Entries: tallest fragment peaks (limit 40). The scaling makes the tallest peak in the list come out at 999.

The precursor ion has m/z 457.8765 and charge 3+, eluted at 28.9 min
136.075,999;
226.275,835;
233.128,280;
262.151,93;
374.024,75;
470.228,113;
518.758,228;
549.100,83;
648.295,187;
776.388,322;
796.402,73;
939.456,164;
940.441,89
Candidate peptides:
- DGYPYKEQESR, probability 99%
Molecular formula: C59H86N16O22; Calculated monoisotopic mass: 1370.6103 Da; Matched intensity: 59%; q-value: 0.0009; From protein: Methionine aminopeptidase (CHLRE_06g279750v5, A8J1Z0); Order taken from the database: D1-Y3, E7-E9, S10-R11
Explained peaks: y2 +SR = 262.15; y5 +EQE = 648.30; y6 +K = 776.39; y7 +Y = 939.46; y7++ = 470.23; y8++ +P = 518.76; Y immonium = 136.08

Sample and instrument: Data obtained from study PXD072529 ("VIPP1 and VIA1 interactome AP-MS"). Species in the dataset: Synechocystis sp. PCC 6803 and Chlamydomonas reinhardtii. The sample: extract: co-immunoprecipitation eluate, in-gel trypsin digest. The proteins had been digested by trypsin. Fragmentation was done with HCD.